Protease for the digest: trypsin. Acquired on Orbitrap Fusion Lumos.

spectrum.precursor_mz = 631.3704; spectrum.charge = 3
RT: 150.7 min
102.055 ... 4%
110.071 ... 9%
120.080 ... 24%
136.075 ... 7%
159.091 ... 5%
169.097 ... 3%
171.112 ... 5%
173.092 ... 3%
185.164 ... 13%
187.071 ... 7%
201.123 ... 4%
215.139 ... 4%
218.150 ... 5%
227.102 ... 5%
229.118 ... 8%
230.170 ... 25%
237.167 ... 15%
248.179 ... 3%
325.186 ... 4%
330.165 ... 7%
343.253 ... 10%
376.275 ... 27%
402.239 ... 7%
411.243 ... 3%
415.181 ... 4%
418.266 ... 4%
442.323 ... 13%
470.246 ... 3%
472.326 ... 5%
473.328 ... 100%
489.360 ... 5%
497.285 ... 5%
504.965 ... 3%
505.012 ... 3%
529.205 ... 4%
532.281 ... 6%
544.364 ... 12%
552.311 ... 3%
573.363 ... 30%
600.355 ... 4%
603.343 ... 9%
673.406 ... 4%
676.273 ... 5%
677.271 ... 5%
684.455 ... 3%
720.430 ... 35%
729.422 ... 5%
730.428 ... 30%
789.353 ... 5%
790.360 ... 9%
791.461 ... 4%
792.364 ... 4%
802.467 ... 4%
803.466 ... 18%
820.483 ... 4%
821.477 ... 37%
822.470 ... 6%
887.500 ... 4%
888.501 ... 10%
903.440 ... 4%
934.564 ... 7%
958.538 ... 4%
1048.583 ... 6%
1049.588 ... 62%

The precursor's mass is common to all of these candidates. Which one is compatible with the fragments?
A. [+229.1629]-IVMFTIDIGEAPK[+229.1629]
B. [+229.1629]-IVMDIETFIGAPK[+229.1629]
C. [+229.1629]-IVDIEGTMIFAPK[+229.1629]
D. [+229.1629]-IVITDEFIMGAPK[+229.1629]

A, namely [+229.1629]-IVMFTIDIGEAPK[+229.1629]. Ion matches (b and y): 14 for A, 7 for B, 6 for C and 6 for D.

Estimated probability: 99%
Fragment assignments: {"102.055": "immonium E", "120.080": "immonium F", "169.097": "internal-AP", "171.112": "internal-IG", "187.071": "internal-GE", "201.123": "internal-ID-CO", "215.139": "internal-TI", "229.118": "internal-ID", "230.170": "cleaved tag", "237.167": "y2²⁺", "330.165": "internal-TID", "343.253": "b1", "376.275": "y1", "415.181": "internal-DIGE", "442.323": "b2", "473.328": "y2", "544.364": "y3", "573.363": "b3", "673.406": "y4", "720.430": "b4", "730.428": "y5", "803.466": "b5-H2O", "821.477": "b5", "934.564": "b6", "958.538": "y7", "1049.588": "b7"}